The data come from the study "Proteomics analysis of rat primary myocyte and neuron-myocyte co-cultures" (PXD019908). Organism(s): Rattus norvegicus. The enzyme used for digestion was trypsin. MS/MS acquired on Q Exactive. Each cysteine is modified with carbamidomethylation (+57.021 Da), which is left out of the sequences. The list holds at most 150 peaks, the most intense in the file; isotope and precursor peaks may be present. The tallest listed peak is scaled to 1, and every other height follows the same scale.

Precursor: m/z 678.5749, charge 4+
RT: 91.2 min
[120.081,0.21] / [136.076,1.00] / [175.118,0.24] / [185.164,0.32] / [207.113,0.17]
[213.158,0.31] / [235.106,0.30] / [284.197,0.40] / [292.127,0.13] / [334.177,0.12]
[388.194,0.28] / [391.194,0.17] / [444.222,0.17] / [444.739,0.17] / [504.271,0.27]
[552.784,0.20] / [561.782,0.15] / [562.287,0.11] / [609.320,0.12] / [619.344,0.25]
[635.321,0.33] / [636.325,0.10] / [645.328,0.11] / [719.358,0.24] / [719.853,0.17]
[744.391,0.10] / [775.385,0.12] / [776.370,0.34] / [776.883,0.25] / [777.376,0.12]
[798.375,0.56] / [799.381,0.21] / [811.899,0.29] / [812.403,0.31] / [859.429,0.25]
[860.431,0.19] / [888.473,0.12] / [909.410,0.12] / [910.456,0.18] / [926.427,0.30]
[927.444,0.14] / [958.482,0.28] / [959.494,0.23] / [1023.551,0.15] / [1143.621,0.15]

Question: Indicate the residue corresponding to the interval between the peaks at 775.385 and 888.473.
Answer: Observed difference: 113.088. Matching residue: leucine or isoleucine (L/I). Residue mass: 113.084.

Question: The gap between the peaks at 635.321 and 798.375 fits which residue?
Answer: The observed gap, 163.054, agrees with the residue mass of tyrosine (Y), 163.063.

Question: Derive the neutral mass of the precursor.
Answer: Neutral mass = 4 × (m/z − 1.00728) = 2710.270 Da.

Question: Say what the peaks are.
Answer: 175.118 -> y1, 391.194 -> y3, 504.271 -> y4, 635.321 -> y5, 798.375 -> y6, 926.427 -> y7, 444.222 -> b4, 775.385 -> b7, 388.194 -> b7²⁺, 888.473 -> b8, 444.739 -> b8²⁺, 561.782 -> b10²⁺, 719.358 -> b13²⁺, 776.370 -> b14²⁺, 811.899 -> b15²⁺, 909.410 -> y7-NH3, 552.784 -> b10-H2O²⁺, 609.320 -> b11-H2O²⁺, 207.113 -> int FS-CO, 235.106 -> int FS, 292.127 -> int YQ, 120.081 -> immonium F, 136.076 -> immonium Y, 562.287 -> b10²⁺ M+1, 636.325 -> y5 M+1, 799.381 -> y6 M+1, 812.403 -> b15²⁺ M+1

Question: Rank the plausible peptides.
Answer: RSEAPPHIFSISDNAYQYMLTDR
Reliability: 99%